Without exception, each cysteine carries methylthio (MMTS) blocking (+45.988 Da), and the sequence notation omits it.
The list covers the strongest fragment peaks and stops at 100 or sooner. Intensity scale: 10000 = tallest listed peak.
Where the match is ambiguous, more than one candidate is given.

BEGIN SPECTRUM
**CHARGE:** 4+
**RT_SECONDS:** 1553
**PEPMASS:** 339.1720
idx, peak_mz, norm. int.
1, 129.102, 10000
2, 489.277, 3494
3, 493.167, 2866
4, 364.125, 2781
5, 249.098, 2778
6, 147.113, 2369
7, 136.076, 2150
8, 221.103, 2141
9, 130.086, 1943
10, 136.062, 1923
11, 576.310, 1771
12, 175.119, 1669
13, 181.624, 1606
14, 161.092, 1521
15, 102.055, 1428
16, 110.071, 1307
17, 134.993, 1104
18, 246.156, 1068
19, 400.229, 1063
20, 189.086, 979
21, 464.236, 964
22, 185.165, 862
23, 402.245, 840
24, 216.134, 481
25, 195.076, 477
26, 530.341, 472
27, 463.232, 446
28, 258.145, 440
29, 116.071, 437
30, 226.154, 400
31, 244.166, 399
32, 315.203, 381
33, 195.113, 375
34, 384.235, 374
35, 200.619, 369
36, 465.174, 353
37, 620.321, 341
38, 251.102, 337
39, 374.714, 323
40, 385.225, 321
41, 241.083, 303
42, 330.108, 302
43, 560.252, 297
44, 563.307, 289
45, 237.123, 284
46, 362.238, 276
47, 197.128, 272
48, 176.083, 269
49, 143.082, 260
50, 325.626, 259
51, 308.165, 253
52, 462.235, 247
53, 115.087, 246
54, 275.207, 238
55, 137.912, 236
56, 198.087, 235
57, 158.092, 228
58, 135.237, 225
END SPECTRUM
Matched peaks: 147.113 (y1 +K), 275.207 (y2 +K), 362.238 (y3 +S), 181.624 (y3²⁺), 620.321 (y5 +EE), 374.714 (y6²⁺ +K), 249.098 (b2 +[Gln->pyro-Glu]-QH), 364.125 (b3 +D), 493.167 (b4 +E), 129.102 (y1-H2O), 130.086 (y1-NH3), 221.103 (a2), 465.174 (a4), 102.055 (immonium E), 110.071 (immonium H)
Likeliest peptide: [Gln->pyro-Glu]-QHDELKEESKK
Confidence: 99%
Mods: cyclisation to pyroglutamate on the N-terminus | Elemental formula: C57H92N16O22 | Theoretical neutral mass: 1352.6572 Da | Error: +1.2 ppm | Organism: Saccharomyces cerevisiae | Order taken from the database: Q1-H2

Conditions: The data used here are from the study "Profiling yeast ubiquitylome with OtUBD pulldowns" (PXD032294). The sample is from Saccharomyces cerevisiae. Experimental condition: material: whole cell lysate, affinity pulldown eluate; medium: YPD; time: mid-exponential phase. The peptides result from digestion with trypsin. Instrument = Q Exactive.